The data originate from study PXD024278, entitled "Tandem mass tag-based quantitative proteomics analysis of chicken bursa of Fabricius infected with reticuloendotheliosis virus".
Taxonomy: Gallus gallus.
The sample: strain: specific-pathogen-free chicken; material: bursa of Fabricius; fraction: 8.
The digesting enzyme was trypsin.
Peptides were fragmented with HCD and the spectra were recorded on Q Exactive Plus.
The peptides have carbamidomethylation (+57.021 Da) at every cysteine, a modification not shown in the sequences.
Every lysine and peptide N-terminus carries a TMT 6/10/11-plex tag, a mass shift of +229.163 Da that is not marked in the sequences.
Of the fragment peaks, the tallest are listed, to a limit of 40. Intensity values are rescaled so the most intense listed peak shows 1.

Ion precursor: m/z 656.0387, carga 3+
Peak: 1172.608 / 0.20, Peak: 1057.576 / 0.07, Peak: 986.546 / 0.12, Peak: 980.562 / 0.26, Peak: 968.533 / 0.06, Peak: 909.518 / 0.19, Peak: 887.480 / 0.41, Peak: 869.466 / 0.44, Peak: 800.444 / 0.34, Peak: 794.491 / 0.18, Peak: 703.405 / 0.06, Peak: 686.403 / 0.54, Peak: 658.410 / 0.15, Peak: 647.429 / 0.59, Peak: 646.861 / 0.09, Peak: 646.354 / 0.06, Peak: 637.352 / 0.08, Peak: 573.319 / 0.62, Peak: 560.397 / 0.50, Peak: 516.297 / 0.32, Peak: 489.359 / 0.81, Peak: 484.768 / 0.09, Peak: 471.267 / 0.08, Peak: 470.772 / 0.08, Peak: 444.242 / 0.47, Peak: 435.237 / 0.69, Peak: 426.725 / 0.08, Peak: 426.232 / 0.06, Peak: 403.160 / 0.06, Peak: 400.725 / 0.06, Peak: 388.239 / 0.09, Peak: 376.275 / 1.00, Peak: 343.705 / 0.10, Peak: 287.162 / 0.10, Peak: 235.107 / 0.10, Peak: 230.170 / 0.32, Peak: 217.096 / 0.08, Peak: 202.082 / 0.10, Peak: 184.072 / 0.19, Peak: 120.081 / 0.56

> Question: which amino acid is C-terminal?
Lysine (K)

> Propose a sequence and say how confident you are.
* SAQGLNSVADFSAIK (secure)

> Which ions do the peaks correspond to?
376.275 y1
489.359 y2
560.397 y3
647.429 y4
794.491 y5
909.518 y6
980.562 y7
388.239 b2
516.297 b3
573.319 b4
686.403 b5
800.444 b6
887.480 b7
986.546 b8
1057.576 b9
1172.608 b10
869.466 b7-H2O
968.533 b8-H2O
658.410 a5
184.072 int(NS-H2O)
202.082 int(NS)
217.096 int(FS-H2O)
235.107 int(FS)
120.081 imm. F
230.170 intact tag

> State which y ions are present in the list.
y1, y2, y3, y4, y5, y6 and y7.